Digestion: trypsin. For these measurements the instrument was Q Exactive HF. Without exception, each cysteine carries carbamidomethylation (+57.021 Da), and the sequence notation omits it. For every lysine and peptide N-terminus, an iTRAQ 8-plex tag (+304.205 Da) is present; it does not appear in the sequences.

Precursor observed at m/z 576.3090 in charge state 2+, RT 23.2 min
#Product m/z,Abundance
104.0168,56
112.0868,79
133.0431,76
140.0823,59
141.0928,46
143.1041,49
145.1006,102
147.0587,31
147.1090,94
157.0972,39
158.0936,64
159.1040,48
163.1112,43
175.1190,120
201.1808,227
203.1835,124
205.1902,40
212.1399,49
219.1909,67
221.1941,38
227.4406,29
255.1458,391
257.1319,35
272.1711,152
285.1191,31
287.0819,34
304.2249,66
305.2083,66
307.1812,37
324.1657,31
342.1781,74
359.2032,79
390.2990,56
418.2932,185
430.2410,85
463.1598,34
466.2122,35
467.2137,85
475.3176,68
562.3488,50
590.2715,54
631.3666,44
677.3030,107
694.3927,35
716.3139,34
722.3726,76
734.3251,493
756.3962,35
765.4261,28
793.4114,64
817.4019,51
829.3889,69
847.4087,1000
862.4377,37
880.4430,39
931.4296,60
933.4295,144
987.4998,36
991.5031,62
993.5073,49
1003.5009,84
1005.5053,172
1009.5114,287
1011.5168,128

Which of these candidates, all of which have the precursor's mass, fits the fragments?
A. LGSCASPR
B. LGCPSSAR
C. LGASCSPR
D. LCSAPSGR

Select A (LGSCASPR).

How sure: 0.99
Peaks accounted for:
112.0868: Imm-R-NH3
133.0431: Imm-C(cam)
158.0936: y1-NH3
175.1190: y1
255.1458: y2-NH3
272.1711: y2
342.1781: y3-NH3
359.2032: y3
390.2990: a1
418.2932: b1
430.2410: y4
475.3176: b2
562.3488: b3
590.2715: y5
677.3030: y6
716.3139: y7-H2O
722.3726: b4
734.3251: y7
765.4261: a5
793.4114: b5
862.4377: b6-H2O
880.4430: b6